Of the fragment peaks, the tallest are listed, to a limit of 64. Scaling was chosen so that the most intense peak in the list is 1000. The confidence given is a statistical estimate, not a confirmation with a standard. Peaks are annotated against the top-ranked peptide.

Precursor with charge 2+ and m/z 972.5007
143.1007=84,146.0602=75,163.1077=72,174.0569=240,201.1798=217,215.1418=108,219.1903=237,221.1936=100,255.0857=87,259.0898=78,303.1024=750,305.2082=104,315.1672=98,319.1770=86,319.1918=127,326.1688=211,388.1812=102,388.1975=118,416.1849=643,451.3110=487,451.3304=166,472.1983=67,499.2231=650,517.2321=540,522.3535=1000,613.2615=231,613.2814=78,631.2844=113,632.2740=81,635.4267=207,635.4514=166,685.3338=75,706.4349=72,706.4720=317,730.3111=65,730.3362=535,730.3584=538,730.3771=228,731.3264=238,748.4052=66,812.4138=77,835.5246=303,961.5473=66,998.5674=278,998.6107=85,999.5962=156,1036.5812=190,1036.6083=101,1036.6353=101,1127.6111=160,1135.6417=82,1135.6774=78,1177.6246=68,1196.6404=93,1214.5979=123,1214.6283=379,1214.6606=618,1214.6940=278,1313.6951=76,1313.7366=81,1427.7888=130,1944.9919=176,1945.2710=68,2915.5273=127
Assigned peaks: 451.3110 (y_1), 522.3535 (y_2), 635.4514 (y_3), 706.4720 (y_4), 835.5246 (y_5), 998.5674 (y_6), 1127.6111 (y_7), 1214.6606 (y_8), 1313.7366 (y_9), 1427.7888 (y_10), 174.0569 (b_1), 303.1024 (b_2), 416.1849 (b_3), 517.2321 (b_4), 631.2844 (b_5), 730.3362 (b_6), 1196.6404 (y_8-H2O), 499.2231 (b_4-H2O), 613.2615 (b_5-H2O), 388.1975 (a_3), 315.1672 (internal TNV)
Matches: {"[Acetyl]-MEITNVSEYEAIAK[iTRAQ8plex]": "secure, 99%"}
Modified residues: acetylation on the N-terminus and an iTRAQ 8-plex tag on K14; Monoisotopic mass: 1942.9864 Da; Precursor error: +0.2 ppm; Share of listed intensity explained: 57%; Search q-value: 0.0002; Neutral mass: 1942.987 Da

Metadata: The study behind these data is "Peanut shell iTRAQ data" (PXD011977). The sample originates from Arachis hypogaea. Experimental condition: run type: fraction series; material: shell; extract: high-pH reversed-phase peptide fraction; itraq channels: mixed treatment conditions. The enzyme used for digestion was trypsin. Spectrometer: TripleTOF 5600.